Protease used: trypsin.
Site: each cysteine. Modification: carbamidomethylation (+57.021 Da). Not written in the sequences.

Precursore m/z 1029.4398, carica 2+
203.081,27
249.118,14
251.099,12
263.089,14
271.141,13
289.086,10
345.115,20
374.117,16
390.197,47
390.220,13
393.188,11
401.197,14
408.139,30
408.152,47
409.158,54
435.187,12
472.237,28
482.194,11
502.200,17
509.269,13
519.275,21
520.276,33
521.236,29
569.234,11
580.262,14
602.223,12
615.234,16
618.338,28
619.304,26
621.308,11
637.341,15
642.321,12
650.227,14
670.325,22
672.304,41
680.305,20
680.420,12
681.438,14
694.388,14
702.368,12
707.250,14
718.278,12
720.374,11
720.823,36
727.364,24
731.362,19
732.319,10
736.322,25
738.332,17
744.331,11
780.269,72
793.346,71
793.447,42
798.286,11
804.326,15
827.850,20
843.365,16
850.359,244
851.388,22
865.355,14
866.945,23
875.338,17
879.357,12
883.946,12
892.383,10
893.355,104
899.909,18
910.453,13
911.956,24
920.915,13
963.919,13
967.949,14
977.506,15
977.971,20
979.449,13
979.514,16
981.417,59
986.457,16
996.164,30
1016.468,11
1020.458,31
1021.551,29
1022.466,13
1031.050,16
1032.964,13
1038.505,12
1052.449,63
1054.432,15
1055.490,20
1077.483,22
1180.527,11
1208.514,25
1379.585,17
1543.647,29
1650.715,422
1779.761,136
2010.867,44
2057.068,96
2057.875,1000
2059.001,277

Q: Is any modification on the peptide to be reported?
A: No, none to report.

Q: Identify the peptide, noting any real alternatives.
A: MFEPDCIIAMGGGSAMDAGK 0.99

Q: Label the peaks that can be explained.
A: 2057.875 [precursor], 1650.715 [y17], 850.359 [y10], 1779.761 [y18], 893.355 [b7], 780.269 [b6], 793.346 [y9], 1052.449 [y12], 981.417 [y11], 390.197 [y4], 408.152 [b3], 1020.458 [precursor-H2O++], 521.236 [y5], 736.322 [y8], 1208.514 [b10], 1077.483 [b9], 670.325 [int. PDCIIA], 875.338 [b7-H2O], 1379.585 [b13], 865.355 [a7], 963.919 [y19++], 602.223 [b5-H2O]

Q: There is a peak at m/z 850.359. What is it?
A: The identity of the m/z 850.359 peak is y10: the last 10 residues (GGGSAMDAGK), charge 1+.

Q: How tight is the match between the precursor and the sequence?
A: Expected m/z 1029.4436; deviation -3.7 ppm.

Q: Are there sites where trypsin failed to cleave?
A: Count: 0.